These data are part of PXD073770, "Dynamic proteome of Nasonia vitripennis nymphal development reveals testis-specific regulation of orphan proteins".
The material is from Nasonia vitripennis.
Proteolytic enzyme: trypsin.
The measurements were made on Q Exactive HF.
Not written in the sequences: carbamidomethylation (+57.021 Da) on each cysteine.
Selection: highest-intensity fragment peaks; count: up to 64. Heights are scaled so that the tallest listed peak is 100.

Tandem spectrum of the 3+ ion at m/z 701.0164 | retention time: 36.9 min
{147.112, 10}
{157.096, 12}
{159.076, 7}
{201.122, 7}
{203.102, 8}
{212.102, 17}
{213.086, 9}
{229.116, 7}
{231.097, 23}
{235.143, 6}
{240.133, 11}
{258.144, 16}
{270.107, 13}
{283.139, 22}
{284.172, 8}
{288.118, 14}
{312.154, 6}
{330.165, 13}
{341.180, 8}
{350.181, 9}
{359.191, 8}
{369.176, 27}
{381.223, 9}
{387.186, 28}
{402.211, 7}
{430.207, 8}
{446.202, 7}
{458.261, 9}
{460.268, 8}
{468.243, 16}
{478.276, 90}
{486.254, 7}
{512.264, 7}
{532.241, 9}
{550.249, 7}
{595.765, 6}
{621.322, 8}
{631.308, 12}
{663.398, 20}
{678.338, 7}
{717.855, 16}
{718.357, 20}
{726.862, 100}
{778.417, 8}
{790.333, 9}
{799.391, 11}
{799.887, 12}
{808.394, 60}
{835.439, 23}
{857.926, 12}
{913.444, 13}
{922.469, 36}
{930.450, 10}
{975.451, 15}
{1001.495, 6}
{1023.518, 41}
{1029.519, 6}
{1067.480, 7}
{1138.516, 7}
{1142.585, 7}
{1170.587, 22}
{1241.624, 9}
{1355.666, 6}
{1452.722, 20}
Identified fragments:
147.112	y1 +K
284.172	y2 +H
381.223	y3 +P
478.276	y4 +P
663.398	y6 +GK
778.417	y7 +D
835.439	y8 +G
922.469	y9 +S
1023.518	y10 +T
512.264	y10^2
1170.587	y11 +F
1241.624	y12 +A
1355.666	y13 +N
678.338	y13^2
1452.722	y14 +P
726.862	y14^2
808.394	y15^2 +Y
857.926	y16^2 +V
157.096	b2 +VG
258.144	b3 +T
387.186	b4 +E
486.254	b5 +V
460.268	y4-H2O
717.855	y14-H2O^2
718.357	y14-NH3^2
799.391	y15-H2O^2
799.887	y15-NH3^2
240.133	b3-H2O
369.176	b4-H2O
468.243	b5-H2O
631.308	b6-H2O
913.444	b9-H2O
359.191	a4
458.261	a5
159.076	internal GT
201.122	internal EV-CO
203.102	internal TE-CO
212.102	internal PN
213.086	internal TE-H2O
229.116	internal EV
231.097	internal TE
270.107	internal GTE-H2O
283.139	internal PNA
288.118	internal GTE
312.154	internal TEV-H2O
330.165	internal TEV
430.207	internal PNAF
446.202	internal YPNA
Putative peptide: VGTEVYPNAFTSGDGKPPHK
Confidence: 99%
Calculated monoisotopic mass: 2100.0276 Da
Precursor error: -0.1 ppm
Matched intensity: 87%
Measured neutral mass: 2100.027 Da
Order taken from the database: V1-G2, G15-K16